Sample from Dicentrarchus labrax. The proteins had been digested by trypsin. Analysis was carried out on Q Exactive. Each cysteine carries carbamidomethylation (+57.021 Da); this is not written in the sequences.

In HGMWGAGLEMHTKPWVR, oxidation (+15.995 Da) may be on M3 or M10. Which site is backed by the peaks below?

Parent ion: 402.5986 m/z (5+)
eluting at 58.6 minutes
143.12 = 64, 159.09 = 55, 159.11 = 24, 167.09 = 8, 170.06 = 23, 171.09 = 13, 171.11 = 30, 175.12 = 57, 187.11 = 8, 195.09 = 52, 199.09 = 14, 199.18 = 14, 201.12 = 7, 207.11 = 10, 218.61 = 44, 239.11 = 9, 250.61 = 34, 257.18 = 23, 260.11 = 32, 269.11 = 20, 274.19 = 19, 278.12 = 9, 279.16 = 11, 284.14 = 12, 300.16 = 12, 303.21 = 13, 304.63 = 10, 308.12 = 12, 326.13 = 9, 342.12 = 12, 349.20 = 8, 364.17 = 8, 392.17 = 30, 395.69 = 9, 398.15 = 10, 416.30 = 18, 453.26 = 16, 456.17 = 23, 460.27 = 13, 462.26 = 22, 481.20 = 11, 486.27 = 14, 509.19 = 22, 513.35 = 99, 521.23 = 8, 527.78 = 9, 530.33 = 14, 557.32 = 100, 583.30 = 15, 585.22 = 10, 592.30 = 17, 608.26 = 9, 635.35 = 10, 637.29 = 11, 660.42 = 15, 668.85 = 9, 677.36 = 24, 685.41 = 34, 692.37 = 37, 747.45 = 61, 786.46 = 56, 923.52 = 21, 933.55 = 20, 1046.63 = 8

The signal assigned to b3 at 342.12, y9^2 at 592.30 and y11^2 at 677.36 is compatible with M3 and not with M10. M3 carries the modification: HGM[+15.9949]WGAGLEMHTKPWVR.

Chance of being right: 0.95
Annotated peaks: immonium W at 159.09 | a2 at 167.09 | y1 at 175.12 | b2 at 195.09 | y2 at 274.19 | b3-CH4SO at 278.12 | y4^2 at 279.16 | int. GLE at 300.16 | b3 at 342.12 | int. EMH at 398.15 | y7-H2O^2 at 453.26 | y3 at 460.27 | y7^2 at 462.26 | b5-CH4SO at 521.23 | y8^2 at 527.78 | y4 at 557.32 | y9-H2O^2 at 583.30 | b5 at 585.22 | y9^2 at 592.30 | y11^2 at 677.36 | y5 at 685.41 | y6 at 786.46 | y7 at 923.52
Further peaks fit a co-eluting peptide: IIKPCNHVLSVSFPIKR, charge 5, m/z 402.44; its peaks: y2 at 303.21 | y3 at 416.30 | y4 at 513.35 | y5 at 660.42 | y6 at 747.45 | y8 at 933.55 | y9 at 1046.63